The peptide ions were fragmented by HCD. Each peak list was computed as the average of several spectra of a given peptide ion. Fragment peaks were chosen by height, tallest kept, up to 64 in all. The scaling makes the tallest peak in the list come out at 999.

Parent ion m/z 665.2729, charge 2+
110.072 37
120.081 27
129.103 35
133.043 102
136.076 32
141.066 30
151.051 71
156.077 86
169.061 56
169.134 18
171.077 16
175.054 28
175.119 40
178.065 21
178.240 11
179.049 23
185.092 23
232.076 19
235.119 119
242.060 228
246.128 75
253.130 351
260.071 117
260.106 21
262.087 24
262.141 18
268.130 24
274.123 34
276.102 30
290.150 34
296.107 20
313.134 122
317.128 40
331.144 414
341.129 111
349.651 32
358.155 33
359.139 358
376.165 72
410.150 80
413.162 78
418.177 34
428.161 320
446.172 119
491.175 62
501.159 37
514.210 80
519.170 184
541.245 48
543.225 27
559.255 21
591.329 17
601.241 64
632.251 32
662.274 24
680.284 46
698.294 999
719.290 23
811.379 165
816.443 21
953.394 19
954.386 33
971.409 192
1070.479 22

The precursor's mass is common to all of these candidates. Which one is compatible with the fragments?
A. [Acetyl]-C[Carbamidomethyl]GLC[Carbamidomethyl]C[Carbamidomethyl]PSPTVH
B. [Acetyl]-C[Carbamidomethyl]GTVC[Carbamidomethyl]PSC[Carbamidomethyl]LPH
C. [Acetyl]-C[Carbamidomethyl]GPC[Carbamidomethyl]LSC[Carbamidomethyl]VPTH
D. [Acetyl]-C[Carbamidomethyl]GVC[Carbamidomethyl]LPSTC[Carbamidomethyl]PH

D, peptide [Acetyl]-C[Carbamidomethyl]GVC[Carbamidomethyl]LPSTC[Carbamidomethyl]PH. How many b and y ions does each candidate match? 3 for A, 4 for B, 3 for C and 14 for D.

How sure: 99%
Assignments:
| m/z | ion |
|---|---|
| 156.077 | y_1 |
| 253.130 | y_2 |
| 413.162 | y_3 |
| 514.210 | y_4 |
| 601.241 | y_5 |
| 698.294 | y_6 |
| 349.651 | y_6^2 |
| 811.379 | y_7 |
| 971.409 | y_8 |
| 1070.479 | y_9 |
| 260.071 | b_2 |
| 359.139 | b_3 |
| 519.170 | b_4 |
| 632.251 | b_5 |
| 235.119 | y_2-H2O |
| 680.284 | y_6-H2O |
| 953.394 | y_8-H2O |
| 242.060 | b_2-H2O |
| 341.129 | b_3-H2O |
| 501.159 | b_4-H2O |
| 175.054 | a_1 |
| 232.076 | a_2 |
| 331.144 | a_3 |
| 491.175 | a_4 |
| 185.092 | int PS |
| 246.128 | int C[Carbamidomethyl]L-CO |
| 260.106 | int VC[Carbamidomethyl] |
| 262.087 | int TC[Carbamidomethyl] |
| 274.123 | int C[Carbamidomethyl]L |
| 317.128 | int GVC[Carbamidomethyl] |
| 446.172 | int PSTC[Carbamidomethyl] |
| 543.225 | int PSTC[Carbamidomethyl]P |
| 110.072 | Imm-H |
| 133.043 | Imm-C(cam) |